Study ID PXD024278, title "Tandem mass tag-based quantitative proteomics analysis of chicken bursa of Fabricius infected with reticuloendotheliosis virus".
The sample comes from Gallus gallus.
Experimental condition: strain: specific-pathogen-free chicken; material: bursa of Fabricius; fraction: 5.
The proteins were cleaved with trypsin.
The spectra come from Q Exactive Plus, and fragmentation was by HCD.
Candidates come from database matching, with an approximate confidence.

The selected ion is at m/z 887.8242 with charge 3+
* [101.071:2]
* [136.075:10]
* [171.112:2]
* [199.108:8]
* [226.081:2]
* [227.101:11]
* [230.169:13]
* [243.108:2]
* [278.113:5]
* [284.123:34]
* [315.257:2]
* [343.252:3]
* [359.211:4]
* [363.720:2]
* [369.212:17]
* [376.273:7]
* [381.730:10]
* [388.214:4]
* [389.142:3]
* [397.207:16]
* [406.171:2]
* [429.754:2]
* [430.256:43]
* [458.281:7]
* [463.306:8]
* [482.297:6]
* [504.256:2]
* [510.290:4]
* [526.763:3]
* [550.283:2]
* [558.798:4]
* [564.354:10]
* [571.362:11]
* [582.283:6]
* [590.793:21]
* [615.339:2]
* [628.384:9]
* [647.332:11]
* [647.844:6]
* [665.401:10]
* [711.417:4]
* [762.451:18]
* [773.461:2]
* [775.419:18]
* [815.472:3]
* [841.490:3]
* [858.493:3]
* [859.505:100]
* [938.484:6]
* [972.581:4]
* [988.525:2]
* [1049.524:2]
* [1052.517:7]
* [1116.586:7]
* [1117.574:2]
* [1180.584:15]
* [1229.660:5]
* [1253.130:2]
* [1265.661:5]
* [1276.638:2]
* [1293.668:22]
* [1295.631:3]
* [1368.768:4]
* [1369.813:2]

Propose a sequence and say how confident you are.
(+229.16)-EVIGM(+15.99)YNQLPEGLIPPTTSK(+229.16)
Estimated confidence: confident, 99%

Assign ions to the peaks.
imm Q (101.071) | imm Y (136.075) | int. IG (171.112) | int. PT (199.108) | int. PE (227.101) | tag ion (230.169) | int. NQ (243.108) | int. YN (278.113) | int. PEG (284.123) | b1 (359.211) | y1 (376.273) | y5^2 (381.730) | int. LPEG (397.207) | int. YNQ (406.171) | y6^2 (430.256) | b2 (458.281) | y2 (463.306) | int. PEGLI (510.290) | y3 (564.354) | b3 (571.362) | b4 (628.384) | y4 (665.401) | b5-CH4SO (711.417) | y5 (762.451) | b5 (775.419) | y6-H2O (841.490) | y6 (859.505) | b6 (938.484) | y7 (972.581) | b7-CH4SO (988.525) | b7 (1052.517) | b8-CH4SO (1116.586) | b8 (1180.584) | b9-CH4SO (1229.660) | b9-NH3 (1276.638) | b9 (1293.668)

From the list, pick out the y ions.
y1, y2, y3, y4, y5, y6 and y7.

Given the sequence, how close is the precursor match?
Theory gives m/z 887.8240; the error is then +0.3 ppm.